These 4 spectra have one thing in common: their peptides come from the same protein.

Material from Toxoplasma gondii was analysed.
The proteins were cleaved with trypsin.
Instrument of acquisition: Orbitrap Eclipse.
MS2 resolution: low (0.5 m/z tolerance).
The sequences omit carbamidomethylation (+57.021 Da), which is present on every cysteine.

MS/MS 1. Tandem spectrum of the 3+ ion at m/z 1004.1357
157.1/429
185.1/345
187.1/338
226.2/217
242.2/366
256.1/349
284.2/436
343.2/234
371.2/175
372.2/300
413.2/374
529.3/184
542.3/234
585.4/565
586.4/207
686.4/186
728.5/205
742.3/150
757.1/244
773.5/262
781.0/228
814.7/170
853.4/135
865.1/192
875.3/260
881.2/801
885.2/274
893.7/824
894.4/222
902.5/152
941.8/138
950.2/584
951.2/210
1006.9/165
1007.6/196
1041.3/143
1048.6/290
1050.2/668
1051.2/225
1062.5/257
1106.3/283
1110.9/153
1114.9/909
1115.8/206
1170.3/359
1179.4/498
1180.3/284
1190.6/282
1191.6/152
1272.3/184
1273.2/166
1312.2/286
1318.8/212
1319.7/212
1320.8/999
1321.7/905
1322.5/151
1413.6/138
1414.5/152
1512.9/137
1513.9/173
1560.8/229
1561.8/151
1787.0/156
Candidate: ALGEPWEESLLGTDGHQQCESTPAIER, probability 99%
Fragment annotation: 157.1 (a2 or y1-H2O); 185.1 (b2); 242.2 (b3); 343.2 (a4); 371.2 (b4); 585.4 (y5); 586.4 (y5 iso1); 686.4 (y6); 728.5 (y12++); 757.1 (y13++); 773.5 (y7); 814.7 (y14++); 865.1 (y15++); 881.2 (y23+++); 893.7 (y16++); 902.5 (y8); 950.2 (y17++); 1006.9 (y18++); 1050.2 (y19++); 1062.5 (y9); 1114.9 (y20++); 1170.3 (y21-H2O++); 1179.4 (y21++); 1190.6 (y10); 1191.6 (y10 iso1); 1272.3 (y22++); 1318.8 (y11); 1319.7 (y11 iso1); 1320.8 (y23++); 1413.6 (y25++)

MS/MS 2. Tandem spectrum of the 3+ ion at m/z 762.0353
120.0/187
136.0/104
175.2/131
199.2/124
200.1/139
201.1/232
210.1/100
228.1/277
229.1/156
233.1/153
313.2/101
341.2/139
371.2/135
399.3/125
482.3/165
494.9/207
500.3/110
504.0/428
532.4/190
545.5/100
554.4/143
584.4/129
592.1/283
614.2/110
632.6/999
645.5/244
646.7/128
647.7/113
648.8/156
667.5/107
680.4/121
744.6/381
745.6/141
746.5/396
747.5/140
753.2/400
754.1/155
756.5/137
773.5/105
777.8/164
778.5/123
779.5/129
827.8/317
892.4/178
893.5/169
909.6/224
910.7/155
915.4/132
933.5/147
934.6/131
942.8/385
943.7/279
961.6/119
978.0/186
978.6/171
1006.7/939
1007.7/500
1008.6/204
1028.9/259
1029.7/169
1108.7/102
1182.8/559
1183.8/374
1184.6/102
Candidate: DGTGVSDFPGPFTPYTLQTQR, probability 99%
Fragment annotation: 120.0 (immonium F); 175.2 (y1); 313.2 (b4-H2O); 504.0 (y8++); 532.4 (y4); 554.4 (y9++); 645.5 (y5); 744.6 (y13-H2O++); 746.5 (y6); 747.5 (y6 iso1); 753.2 (y13++); 779.5 (b8); 909.6 (y7); 910.7 (y7 iso1); 933.5 (b10); 1006.7 (y8); 1007.7 (y8 iso1)

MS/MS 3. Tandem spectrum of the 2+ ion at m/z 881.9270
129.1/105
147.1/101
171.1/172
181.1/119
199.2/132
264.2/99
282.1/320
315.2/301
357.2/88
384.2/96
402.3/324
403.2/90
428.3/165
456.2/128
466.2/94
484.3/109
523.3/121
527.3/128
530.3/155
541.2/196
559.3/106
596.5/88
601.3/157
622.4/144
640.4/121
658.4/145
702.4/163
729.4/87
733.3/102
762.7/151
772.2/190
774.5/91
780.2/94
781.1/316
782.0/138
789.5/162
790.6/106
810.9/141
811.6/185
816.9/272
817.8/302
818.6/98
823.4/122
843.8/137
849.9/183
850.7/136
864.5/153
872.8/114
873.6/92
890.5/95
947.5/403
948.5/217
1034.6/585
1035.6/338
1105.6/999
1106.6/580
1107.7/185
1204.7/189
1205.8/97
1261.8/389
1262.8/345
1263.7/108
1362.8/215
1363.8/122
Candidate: DSPTTGVASGTSTAGASPAK, probability 99%
Fragment annotation: 129.1 (y1-H2O); 147.1 (y1); 282.1 (b3-H2O); 315.2 (y3); 402.3 (y4); 403.2 (y4 iso1); 484.3 (b5-H2O); 530.3 (y6); 541.2 (b6-H2O); 559.3 (b6); 601.3 (y7); 640.4 (b7-H2O); 658.4 (b7); 702.4 (y8); 729.4 (b8); 781.1 (y18++); 789.5 (y9); 790.6 (y9 iso1); 890.5 (y10); 947.5 (y11); 948.5 (y11 iso1); 1034.6 (y12); 1035.6 (y12 iso1); 1105.6 (y13); 1106.6 (y13 iso1); 1204.7 (y14); 1205.8 (y14 iso1); 1261.8 (y15); 1262.8 (y15 iso1); 1362.8 (y16); 1363.8 (y16 iso1)

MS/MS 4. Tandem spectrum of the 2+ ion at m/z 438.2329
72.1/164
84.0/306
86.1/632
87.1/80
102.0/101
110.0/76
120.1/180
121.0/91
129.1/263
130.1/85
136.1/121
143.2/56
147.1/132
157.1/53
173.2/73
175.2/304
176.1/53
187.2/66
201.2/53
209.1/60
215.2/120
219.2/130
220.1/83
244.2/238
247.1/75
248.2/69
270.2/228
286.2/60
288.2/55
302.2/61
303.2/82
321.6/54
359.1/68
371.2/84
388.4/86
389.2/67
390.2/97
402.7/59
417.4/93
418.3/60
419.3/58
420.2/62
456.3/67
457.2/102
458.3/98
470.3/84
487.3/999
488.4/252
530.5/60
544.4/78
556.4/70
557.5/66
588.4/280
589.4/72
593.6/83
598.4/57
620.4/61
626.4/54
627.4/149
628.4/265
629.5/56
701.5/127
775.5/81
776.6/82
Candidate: SSLTPSAGR, probability 99%
Fragment annotation: 86.1 (immonium L/I); 147.1 (a2); 175.2 (y1 or b2); 215.2 (y2-NH3); 244.2 (y5++); 270.2 (b3-H2O); 288.2 (b3); 303.2 (y3); 371.2 (b4-H2O); 390.2 (y4); 487.3 (y5); 488.4 (y5 iso1); 588.4 (y6); 589.4 (y6 iso1); 626.4 (b7-H2O); 701.5 (y7)

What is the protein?
Uncharacterized protein (TGME49_262933, S8GMC0).

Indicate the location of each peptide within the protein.
DGTGVSDFPGPFTPYTLQTQR (32-52), SSLTPSAGR (94-102), DSPTTGVASGTSTAGASPAK (138-157), ALGEPWEESLLGTDGHQQCESTPAIER (527-553).

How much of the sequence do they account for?
Coverage = 77/666 residues = 12%.